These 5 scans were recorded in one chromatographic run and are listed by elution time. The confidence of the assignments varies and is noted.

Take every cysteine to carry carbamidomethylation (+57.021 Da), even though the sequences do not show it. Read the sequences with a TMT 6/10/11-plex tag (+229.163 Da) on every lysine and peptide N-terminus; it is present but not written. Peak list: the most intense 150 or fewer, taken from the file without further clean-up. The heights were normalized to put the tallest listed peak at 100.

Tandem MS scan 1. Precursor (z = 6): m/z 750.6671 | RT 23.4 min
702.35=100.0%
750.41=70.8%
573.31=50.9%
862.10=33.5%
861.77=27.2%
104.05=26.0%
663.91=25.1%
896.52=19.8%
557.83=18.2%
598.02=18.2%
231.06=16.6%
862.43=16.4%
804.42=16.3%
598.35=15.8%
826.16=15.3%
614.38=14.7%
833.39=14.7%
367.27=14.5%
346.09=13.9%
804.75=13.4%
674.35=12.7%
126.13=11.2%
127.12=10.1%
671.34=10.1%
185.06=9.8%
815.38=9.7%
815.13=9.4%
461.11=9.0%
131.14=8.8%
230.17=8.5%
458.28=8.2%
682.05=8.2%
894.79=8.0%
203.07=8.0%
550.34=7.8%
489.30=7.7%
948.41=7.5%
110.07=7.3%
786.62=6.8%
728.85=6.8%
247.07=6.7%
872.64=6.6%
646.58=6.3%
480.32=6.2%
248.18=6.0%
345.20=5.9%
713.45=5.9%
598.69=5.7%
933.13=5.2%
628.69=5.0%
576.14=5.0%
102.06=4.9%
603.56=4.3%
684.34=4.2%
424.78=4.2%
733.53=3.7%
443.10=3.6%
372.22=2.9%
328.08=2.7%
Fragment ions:
ion	m/z
E immonium	102.06
M immonium	104.05
H immonium	110.07
reporter ion	126.13
reporter ion	127.12
reporter ion	131.14
internal DD-CO	203.07
cleaved tag	230.17
internal DD	231.06
internal MD	247.07
b1+	345.20
internal DDD	346.09
y2++	367.27
y5+++	372.22
y3++	424.78
b2+	458.28
internal DDDD	461.11
y4++	489.30
y5++	557.83
b3+	573.31
y6++	614.38
y7++	663.91
a4+	674.35
b4-H2O+	684.34
b4+	702.35
y8++	713.45
y2+	733.53
b5-H2O+	815.38
b5+	833.39
b6+	948.41
First choice: DLDEMDDDDDDDDVGDHDDDHPGM[+15.9949]EVVLHEDKK
Posterior probability: 85%
PTMs: oxidation on M24; Chemical formula: C175[13C]12H283N44[15N]3O77S2; Monoisotopic mass: 4497.9429 Da; Explained intensity: 54%; Taxon: Homo sapiens; Order not fixed by the main ion series: D7-E25

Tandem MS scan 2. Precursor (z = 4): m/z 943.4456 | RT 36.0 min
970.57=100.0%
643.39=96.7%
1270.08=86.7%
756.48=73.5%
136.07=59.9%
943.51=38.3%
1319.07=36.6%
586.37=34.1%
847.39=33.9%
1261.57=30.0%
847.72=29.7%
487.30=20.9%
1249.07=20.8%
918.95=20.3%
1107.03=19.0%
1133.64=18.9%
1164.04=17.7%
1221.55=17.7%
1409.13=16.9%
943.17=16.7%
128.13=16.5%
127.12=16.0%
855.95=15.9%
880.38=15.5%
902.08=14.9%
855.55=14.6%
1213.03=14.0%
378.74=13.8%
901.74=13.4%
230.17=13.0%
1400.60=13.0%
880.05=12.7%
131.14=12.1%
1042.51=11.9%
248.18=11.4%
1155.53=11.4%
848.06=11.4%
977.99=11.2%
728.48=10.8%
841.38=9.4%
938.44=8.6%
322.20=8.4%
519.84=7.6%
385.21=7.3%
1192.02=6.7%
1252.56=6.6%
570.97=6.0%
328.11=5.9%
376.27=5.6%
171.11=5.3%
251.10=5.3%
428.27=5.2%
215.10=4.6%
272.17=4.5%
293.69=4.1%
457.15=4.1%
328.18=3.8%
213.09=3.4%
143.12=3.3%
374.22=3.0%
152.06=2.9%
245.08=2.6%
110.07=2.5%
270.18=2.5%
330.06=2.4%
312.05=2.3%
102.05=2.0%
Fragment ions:
ion	m/z
E immonium	102.05
reporter ion	127.12
reporter ion	128.13
reporter ion	131.14
Y immonium	136.07
internal GL-CO	143.12
internal GL	171.11
internal PD	213.09
internal VD	215.10
cleaved tag	230.17
internal DE	245.08
internal LVG	270.18
y2+	272.17
internal PDD	328.11
internal LVD	328.18
b2+	374.22
internal GLVD	385.21
y3+	428.27
internal PDDE	457.15
b3+	487.30
y6++	519.84
b4+	586.37
b5+	643.39
a6+	728.48
b6+	756.48
b7+	855.55
y12-H3PO4++	855.95
y19+++	880.05
y19+++ isotope	880.38
precursor-H3PO4++++	918.95
b8+	970.57
y14-H3PO4++	977.99
y15-H3PO4++	1042.51
y16-H3PO4++	1107.03
b9+	1133.64
First choice: GSLVGLVDYPDDEEEDEEEESS[+79.9663]PRKRPR
Posterior probability: 80%
Alternatives: GSLVGLVDYPDDEEEDEEEES[+79.9663]SPRKRPR, 15%
Taxon: Homo sapiens

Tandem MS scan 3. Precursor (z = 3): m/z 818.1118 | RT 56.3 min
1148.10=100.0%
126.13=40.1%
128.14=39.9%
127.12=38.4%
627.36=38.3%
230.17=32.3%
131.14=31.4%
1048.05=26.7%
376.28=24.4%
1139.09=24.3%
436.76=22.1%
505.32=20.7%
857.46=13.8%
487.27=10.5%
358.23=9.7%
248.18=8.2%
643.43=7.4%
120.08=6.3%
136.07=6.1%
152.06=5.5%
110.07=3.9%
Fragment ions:
ion	m/z
F immonium	120.08
reporter ion	126.13
reporter ion	127.12
reporter ion	128.14
reporter ion	131.14
cleaved tag	230.17
b1+	358.23
y1+	376.28
b2+	487.27
y2+	505.32
y8++	627.36
b5+	857.46
y15++	1048.05
First choice: QELQELNDRFANFIEK
Posterior probability: 90%
PTMs: only the fixed ones; Chemical formula: C104[13C]8H176N26[15N]2O33; Monoisotopic mass: 2451.3164 Da; Explained intensity: 65%; Taxon: Homo sapiens; Order not fixed by the main ion series: L3-E5, L6-D8, R9-I14

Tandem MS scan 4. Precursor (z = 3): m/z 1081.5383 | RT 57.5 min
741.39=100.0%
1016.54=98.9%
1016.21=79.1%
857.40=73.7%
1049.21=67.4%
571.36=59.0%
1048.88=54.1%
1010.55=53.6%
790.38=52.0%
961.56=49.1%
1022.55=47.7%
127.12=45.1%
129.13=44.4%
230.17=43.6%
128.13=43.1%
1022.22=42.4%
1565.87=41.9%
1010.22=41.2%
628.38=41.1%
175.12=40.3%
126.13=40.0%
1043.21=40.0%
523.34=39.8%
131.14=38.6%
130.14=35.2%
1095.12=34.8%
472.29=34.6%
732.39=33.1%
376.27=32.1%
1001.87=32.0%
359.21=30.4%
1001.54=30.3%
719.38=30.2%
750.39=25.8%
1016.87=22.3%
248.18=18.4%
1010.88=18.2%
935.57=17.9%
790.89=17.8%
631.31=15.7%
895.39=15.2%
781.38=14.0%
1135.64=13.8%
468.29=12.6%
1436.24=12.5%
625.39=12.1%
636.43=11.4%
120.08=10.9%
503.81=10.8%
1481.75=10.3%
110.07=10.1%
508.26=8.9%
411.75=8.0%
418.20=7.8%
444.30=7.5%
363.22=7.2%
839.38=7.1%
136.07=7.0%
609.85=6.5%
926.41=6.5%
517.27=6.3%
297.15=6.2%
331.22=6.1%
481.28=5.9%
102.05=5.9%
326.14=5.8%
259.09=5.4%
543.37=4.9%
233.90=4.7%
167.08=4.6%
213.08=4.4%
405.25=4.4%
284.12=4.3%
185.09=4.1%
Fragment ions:
ion	m/z
E immonium	102.05
F immonium	120.08
reporter ion	126.13
reporter ion	127.12
reporter ion	128.13
reporter ion	129.13
reporter ion	130.14
reporter ion	131.14
y1+	175.12
cleaved tag	230.17
a1+	331.22
b1+	359.21
y3+	418.20
a2+	444.30
b2+	472.29
y4+	517.27
a3+	543.37
b3+	571.36
b4+	628.38
y5+	631.31
y11-H3PO4++	741.39
y11-H2O++	781.38
y11++	790.38
y11++ isotope	790.89
y7+	857.40
b7+	935.57
precursor-H3PO4+++	1048.88
precursor-H3PO4+++ isotope	1049.21
b9+	1135.64
b13-H3PO4+	1565.87
First choice: ELVGPPLAETVFT[+79.9663]PKTS[+79.9663]PENVQDR
Posterior probability: 65%
Alternatives: ELVGPPLAET[+79.9663]VFTPKTS[+79.9663]PENVQDR, 25%; ELVGPPLAETVFT[+79.9663]PKT[+79.9663]SPENVQDR, 5%
Taxon: Homo sapiens

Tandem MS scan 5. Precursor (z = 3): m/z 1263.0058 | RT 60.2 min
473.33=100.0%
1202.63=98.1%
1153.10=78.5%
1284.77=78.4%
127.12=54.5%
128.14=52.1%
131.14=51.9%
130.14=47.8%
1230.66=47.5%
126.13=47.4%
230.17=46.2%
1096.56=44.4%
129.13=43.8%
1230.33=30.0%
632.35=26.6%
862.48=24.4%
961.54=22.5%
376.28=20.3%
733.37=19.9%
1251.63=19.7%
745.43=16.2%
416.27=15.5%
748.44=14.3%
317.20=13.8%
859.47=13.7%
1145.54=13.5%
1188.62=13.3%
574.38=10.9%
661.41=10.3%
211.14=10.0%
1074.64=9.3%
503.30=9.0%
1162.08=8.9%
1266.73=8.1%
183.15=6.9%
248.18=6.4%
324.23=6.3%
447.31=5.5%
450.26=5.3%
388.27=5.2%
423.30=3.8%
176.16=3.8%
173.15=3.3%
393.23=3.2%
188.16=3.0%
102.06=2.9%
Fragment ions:
ion	m/z
E immonium	102.06
reporter ion	126.13
reporter ion	127.12
reporter ion	128.14
reporter ion	129.13
reporter ion	130.14
reporter ion	131.14
internal PI-CO	183.15
internal PI	211.14
cleaved tag	230.17
b1+	317.20
internal PII	324.23
y1+	376.28
a2+	388.27
b2+	416.27
internal LVPI	423.30
y2+	473.33
b3+	503.30
y3+	574.38
b4+	632.35
y4+	661.41
b5+	745.43
y5+	748.44
b6+	859.47
y6+	862.48
y7+	961.54
y8+	1074.64
y10+	1284.77
First choice: SVSEINS[+79.9663]DDELSGKGYALVPIIVNSSTPK
Posterior probability: 60%
Alternatives: SVSEINSDDELS[+79.9663]GKGYALVPIIVNSSTPK, 30%; SVSEINSDDELSGKGY[+79.9663]ALVPIIVNSSTPK, 5%
Taxon: Homo sapiens

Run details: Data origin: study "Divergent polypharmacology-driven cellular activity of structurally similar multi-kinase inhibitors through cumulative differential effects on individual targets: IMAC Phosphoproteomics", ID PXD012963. The sample was prepared from Homo sapiens. Sample conditions: strain: NCI-H1155; material: cells; health: lung cancer cell line; dose: 1 µM; time: 3 h; extract: IMAC phosphopeptide enrichment; tmt channels: DMSO vehicle, foretinib, cabozantinib (duplicates each). The sample was digested using trypsin. For these measurements the instrument was Q Exactive.